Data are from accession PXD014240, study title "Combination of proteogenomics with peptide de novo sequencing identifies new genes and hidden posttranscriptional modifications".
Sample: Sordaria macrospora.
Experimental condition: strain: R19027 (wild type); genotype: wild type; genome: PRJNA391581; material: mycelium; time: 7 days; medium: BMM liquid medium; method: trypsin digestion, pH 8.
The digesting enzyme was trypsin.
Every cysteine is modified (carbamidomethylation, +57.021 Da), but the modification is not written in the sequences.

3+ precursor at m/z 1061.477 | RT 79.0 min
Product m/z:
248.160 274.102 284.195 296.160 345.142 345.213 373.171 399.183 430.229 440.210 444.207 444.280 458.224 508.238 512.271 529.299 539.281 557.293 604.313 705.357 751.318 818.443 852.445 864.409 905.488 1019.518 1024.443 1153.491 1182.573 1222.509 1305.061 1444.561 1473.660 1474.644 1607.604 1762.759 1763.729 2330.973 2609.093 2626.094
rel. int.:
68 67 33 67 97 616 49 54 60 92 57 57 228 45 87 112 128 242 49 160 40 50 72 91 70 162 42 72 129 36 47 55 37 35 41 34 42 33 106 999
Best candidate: VTGDALPPTPDENLCECMYNSLTCVPTK
Match probability: 99%
Modifications: only the fixed ones; Formula: C133H212N34O48S4; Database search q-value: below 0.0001; From protein: 1,3-beta-glucanosyltransferase (SMACR_05105, A0A8S8ZMX4); Position in protein: 359-386; Taxon: Sordaria macrospora; Measured neutral mass: 3181.409 Da; Residues the ladder does not order: V1-D4, P7-T9, P10-E16, C17-M18, N20-S21, T27-K28
Interpreted peaks:
ion	m/z
y2	248.160
y3	345.213
y4	444.280
y5	604.313
y6	705.357
y7	818.443
y9	1019.518
y10	1182.573
y12	1473.660
y19	2330.973
y22	2626.094
b4	373.171
b5	444.207
b6	557.293
b9	852.445
y22-17	2609.093
y22-17^2	1305.061
b6-18	539.281
a6	529.299
internal TGD	274.102
internal PPT	296.160
internal TGDA	345.142
internal PPTPD	508.238